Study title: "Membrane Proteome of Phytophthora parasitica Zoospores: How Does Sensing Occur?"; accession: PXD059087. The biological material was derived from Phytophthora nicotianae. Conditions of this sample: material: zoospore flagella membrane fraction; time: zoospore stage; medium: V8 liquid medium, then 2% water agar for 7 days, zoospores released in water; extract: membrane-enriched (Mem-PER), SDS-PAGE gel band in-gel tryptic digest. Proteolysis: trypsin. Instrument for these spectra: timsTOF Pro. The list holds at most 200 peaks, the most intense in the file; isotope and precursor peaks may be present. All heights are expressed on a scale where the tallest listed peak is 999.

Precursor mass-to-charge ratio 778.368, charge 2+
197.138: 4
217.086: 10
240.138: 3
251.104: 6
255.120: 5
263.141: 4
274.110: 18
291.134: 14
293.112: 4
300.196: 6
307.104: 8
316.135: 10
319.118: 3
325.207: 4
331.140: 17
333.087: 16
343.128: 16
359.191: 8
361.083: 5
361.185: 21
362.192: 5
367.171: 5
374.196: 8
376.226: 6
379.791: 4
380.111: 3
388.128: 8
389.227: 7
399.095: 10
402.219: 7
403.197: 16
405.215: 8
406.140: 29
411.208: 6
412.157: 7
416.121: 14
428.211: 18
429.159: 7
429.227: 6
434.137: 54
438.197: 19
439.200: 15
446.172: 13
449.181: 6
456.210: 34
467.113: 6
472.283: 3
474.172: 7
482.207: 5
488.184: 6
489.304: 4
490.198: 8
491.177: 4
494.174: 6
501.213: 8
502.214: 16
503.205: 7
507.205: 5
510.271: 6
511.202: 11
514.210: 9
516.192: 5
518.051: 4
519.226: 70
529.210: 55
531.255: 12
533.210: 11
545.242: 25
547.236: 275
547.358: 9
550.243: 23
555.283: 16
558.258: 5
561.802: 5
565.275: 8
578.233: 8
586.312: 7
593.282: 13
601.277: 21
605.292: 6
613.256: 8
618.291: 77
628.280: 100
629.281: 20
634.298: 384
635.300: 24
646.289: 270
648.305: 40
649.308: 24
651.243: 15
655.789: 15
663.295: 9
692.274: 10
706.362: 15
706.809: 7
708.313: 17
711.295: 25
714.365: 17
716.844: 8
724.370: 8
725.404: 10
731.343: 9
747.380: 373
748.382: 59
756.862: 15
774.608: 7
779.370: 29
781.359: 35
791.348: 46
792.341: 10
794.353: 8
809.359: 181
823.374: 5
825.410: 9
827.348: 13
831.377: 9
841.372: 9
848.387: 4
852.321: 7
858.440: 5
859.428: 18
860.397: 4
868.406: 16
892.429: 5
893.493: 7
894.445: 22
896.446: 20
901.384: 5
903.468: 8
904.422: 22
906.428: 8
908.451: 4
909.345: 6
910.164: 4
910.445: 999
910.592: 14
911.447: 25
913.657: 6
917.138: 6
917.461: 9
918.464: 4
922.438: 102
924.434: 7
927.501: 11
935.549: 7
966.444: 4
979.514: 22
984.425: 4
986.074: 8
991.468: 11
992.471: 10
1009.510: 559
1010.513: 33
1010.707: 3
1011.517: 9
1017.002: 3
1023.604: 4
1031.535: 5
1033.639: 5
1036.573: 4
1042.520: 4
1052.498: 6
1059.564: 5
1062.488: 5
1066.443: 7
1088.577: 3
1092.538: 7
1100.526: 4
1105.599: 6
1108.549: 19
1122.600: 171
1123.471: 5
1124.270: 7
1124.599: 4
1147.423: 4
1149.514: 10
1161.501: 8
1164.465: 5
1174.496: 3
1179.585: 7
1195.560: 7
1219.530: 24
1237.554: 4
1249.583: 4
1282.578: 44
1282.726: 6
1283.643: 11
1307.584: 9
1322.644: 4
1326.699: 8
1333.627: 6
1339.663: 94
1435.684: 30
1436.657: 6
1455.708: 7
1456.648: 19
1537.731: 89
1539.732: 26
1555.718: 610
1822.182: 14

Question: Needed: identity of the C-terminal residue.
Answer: R = arginine.

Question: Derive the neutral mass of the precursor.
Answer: With 1.00728 as the proton mass, (m/z − 1.00728) × 2 = 1554.721 Da.

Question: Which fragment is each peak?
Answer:
361.185 y3 +EGR
634.298 y5 +SW
747.380 y6 +I
374.196 y6^2+
910.445 y7 +Y
1009.510 y8 +V
1122.600 y9 +L
561.802 y9^2+
1339.663 y11 +GC(+57.02)
217.086 b2 +TD
434.137 b4 +GC(+57.02)
646.289 b6 +LV
809.359 b7 +Y
922.438 b8 +I
1195.560 b10 +SW
892.429 y7-H2O
1436.657 y12-H2O
416.121 b4-H2O
529.210 b5-H2O
628.280 b6-H2O
791.348 b7-H2O
904.422 b8-H2O
991.468 b9-H2O
406.140 a4
618.291 a6
781.359 a7
894.445 a8
263.141 int(VY)
333.087 int(DGC(+57.02))
376.226 int(LVY)
446.172 int(DGC(+57.02)L)
362.192 y3 iso1
629.281 b6-H2O iso1
635.300 y5 iso1
748.382 y6 iso1
911.447 y7 iso1
992.471 b9-H2O iso1
1010.513 y8 iso1
1011.517 y8 iso2

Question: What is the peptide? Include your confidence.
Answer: TDGC(+57.02)LVYISWEGR [very strong, 99%]

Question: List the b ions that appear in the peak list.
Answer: b2, b4, b6, b7, b8 and b10.

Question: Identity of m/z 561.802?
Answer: That peak, m/z 561.802, is y9^2+: the last 9 residues (LVYISWEGR), charge 2+.

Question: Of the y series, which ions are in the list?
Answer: y3, y5, y6, y7, y8, y9 and y11.